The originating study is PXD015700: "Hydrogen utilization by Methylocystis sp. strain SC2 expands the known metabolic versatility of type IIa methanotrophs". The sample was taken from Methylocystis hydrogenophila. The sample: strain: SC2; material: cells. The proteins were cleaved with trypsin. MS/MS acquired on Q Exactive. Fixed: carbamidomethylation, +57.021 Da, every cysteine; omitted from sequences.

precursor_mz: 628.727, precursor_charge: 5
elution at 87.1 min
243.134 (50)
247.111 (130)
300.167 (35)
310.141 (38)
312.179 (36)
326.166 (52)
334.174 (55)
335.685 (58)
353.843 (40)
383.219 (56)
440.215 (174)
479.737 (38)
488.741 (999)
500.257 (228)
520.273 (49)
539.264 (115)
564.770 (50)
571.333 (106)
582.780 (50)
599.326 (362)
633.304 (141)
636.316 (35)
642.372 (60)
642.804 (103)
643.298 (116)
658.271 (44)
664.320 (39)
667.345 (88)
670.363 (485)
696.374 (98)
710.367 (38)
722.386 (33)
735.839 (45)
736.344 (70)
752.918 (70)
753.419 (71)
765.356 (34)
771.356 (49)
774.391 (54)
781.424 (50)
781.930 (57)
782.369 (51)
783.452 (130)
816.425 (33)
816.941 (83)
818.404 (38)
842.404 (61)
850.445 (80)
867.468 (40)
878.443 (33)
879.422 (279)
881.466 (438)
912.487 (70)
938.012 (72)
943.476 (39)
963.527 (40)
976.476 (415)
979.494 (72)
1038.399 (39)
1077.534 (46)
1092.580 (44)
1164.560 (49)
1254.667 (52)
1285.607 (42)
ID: RGQTGVALETLQHIGAEITSTPPDFHAHR, near certain, 99%
Molecular formula: C136H215N43O43 | Monoisotopic mass: 3138.5959 Da | Intensity explained: 80% | Backbone bonds with an ion: 21 of 28 | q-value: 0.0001 | Neutral mass: 3138.599 Da | Residues the ladder does not order: R1-G5, T10-Q12, H28-R29
Fragment assignments: internal LE (243.134); b6^2 (300.167); internal PPD (310.141); y2 (312.179); y8^3 (326.166); y5^2 (334.174); b7^2 (335.685); y3 (383.219); y7^2 (440.215); y8-H2O^2 (479.737); y8^2 (488.741); b5 (500.257); y4 (520.273); y9^2 (539.264); a6 (571.333); y10^2 (582.780); b6 (599.326); y11^2 (633.304); a7 (642.372); y5 (667.345); b7 (670.363); b13^2 (696.374); b14^2 (752.918); b14^2 M+1 (753.419); b15^2 (781.424); b15^2 M+1 (781.930); y6 (782.369); b8 (783.452); b16^2 (816.941); y15^2 (818.404); y7 (879.422); b17^2 (881.466); b9 (912.487); b18^2 (938.012); y17^2 (943.476); y8 (976.476); y9 (1077.534); y10 (1164.560); b12 (1254.667)